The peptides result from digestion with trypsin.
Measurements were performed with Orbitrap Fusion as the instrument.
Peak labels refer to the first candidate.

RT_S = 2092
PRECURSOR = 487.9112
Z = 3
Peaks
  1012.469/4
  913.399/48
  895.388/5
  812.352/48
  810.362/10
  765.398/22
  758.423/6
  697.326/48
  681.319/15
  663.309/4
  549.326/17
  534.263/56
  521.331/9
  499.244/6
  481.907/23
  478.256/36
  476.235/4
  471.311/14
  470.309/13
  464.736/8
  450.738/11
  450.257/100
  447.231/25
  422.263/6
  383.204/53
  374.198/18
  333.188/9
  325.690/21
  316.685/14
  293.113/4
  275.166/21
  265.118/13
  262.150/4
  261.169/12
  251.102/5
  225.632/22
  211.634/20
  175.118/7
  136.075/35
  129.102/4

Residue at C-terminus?
Arginine [R].

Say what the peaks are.
450.257 (b4+); 534.263 (y5+); 383.204 (b7++); 812.352 (y7+); 697.326 (y6+); 913.399 (y8+); 136.075 (imm. Y); 447.231 (y4+); 481.907 (parent-H2O+++); 765.398 (b7+); 225.632 (b4++); 275.166 (b5++); 325.690 (b6++); 374.198 (b7-H2O++); 549.326 (b5+); 316.685 (b6-H2O++); 521.331 (a5+); 333.188 (y3+); 464.736 (b8++); 175.118 (y1+); 422.263 (a4+); 499.244 (b9-H2O++); 251.102 (int. YS); 895.388 (y8-H2O+); 1012.469 (y9+); 262.150 (y2+)

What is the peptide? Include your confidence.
{"GRVHVTDYSNASR": "99%"}

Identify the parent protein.
Glycerol kinase (glpK, C0D3Z3, [Clostridium] asparagiforme), residues 175 to 187 (shared; other genes: 2).

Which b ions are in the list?
b4, b5, b6, b7 and b8.